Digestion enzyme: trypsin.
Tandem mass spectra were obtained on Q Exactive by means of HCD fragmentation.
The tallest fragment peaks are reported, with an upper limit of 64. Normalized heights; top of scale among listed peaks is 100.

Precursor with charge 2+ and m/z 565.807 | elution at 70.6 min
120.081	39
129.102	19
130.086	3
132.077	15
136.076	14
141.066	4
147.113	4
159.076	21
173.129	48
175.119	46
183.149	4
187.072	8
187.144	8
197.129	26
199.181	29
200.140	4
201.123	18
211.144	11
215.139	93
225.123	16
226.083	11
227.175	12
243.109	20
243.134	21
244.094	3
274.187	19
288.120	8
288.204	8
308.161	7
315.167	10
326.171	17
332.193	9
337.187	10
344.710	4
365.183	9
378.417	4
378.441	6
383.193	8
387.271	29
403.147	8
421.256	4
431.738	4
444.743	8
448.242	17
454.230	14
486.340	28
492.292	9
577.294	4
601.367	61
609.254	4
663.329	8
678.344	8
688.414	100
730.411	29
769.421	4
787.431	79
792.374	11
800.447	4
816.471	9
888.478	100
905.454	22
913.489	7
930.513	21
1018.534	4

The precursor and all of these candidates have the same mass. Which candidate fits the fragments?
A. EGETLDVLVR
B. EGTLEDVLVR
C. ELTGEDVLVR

Result: C, ELTGEDVLVR. Matched b and y ions per candidate: 6 for A, 8 for B and 10 for C.

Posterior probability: 0.99
Explained peaks: 141.066 (internal-TG-H2O) | 159.076 (internal-TG) | 175.119 (y1) | 187.072 (internal-GE) | 215.139 (a2) | 225.123 (b2-H2O) | 243.134 (b2) | 274.187 (y2) | 288.120 (internal-TGE) | 326.171 (b3-H2O) | 383.193 (b4-H2O) | 387.271 (y3) | 403.147 (internal-TGED) | 444.743 (y8++) | 486.340 (y4) | 601.367 (y5) | 730.411 (y6) | 769.421 (y7-H2O) | 787.431 (y7) | 888.478 (y8)